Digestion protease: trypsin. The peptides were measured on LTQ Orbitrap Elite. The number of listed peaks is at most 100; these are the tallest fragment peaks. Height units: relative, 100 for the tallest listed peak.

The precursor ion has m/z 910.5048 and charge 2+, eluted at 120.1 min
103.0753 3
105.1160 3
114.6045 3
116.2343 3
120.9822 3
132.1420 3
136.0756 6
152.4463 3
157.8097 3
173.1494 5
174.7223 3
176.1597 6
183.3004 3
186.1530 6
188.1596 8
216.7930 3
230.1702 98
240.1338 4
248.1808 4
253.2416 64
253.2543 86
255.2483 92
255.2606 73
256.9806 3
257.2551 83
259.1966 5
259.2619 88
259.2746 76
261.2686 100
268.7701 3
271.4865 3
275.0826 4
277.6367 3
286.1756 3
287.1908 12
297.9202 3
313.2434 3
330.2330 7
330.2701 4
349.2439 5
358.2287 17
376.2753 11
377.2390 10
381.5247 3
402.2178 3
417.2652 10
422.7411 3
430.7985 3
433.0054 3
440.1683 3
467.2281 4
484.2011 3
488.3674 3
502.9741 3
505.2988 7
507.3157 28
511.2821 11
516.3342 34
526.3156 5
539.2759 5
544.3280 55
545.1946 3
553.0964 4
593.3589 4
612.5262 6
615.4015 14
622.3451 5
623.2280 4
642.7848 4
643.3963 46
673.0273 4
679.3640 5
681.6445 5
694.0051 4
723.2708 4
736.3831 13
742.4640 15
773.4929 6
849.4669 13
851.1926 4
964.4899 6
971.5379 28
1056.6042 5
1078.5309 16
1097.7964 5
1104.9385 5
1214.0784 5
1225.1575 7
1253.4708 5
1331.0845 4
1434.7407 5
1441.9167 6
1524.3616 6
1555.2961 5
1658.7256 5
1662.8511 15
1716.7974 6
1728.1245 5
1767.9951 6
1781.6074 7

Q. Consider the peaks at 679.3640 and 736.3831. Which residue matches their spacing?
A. The gap comes to 57.0191. The residue that fits is glycine (G), residue mass 57.0215.

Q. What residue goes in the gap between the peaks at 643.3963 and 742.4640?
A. The separation is 99.0677, consistent with valine (V) at residue mass 99.0684.

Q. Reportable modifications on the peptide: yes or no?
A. Yes (a TMT 6/10/11-plex tag on the N-terminus and a TMT 6/10/11-plex tag on K14).

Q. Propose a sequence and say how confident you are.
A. (tmt)-GASVVVNDLGGDMK(tmt), 99%

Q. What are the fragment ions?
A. 230.17 -> whole tag; 259.20 -> a1; 286.18 -> internal SVV; 287.19 -> b1; 330.23 -> a2; 358.23 -> b2; 376.28 -> y1; 417.27 -> a3; 507.32 -> y2; 516.33 -> a4; 526.32 -> b4-18; 544.33 -> b4; 615.40 -> a5; 622.35 -> y3; 643.40 -> b5; 679.36 -> y4; 736.38 -> y5; 742.46 -> b6; 849.47 -> y6; 964.49 -> y7; 971.54 -> b8; 1078.53 -> y8

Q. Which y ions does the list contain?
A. y1, y2, y3, y4, y5, y6, y7 and y8.

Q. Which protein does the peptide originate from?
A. Peroxisomal multifunctional enzyme type 2 (MGAL_10B024221, A0A8B6HP91), residues 30 to 43.